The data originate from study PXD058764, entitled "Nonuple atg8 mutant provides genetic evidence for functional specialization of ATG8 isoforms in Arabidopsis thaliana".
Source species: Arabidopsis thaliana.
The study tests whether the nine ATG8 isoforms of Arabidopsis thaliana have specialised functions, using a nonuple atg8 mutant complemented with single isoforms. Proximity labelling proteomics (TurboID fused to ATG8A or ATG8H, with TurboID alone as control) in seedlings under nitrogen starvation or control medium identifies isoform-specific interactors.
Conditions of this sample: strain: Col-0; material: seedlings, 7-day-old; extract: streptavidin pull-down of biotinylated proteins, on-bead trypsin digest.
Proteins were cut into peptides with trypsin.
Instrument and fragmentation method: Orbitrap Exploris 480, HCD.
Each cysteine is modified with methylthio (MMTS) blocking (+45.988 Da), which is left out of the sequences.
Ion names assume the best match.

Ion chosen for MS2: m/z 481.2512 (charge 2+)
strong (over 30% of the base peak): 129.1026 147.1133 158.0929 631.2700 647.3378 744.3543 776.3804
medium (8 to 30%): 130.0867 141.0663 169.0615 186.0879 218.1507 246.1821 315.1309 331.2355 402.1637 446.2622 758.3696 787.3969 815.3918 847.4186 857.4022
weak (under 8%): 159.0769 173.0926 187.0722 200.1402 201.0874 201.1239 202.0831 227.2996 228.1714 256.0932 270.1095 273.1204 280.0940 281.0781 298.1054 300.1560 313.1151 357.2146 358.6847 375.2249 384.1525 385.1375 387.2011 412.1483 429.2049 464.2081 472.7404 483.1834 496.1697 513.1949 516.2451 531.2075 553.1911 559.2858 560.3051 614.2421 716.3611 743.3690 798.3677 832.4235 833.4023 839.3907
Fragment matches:
- y1, 147.1133
- y2, 218.1507
- y3, 331.2355
- y4, 446.2622
- b3, 387.2011
- b4, 516.2451
- b5, 631.2700
- b6, 744.3543
- b7, 815.3918
- y1-18, 129.1026
- y1-17, 130.0867
- y2-18, 200.1402
- y2-17, 201.1239
- b5-17, 614.2421
- b7-17, 798.3677
- a6, 716.3611
- a7, 787.3969
- parent-17(2+), 472.7404
- internal DIA, 300.1560
Possible peptides: {"RETEDIAK": 0.99}
Mass error: +0.2 ppm | Share of listed intensity explained: 49% | Cleavages seen: 5 of 7 | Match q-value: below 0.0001 | Precursor neutral mass: 960.488 Da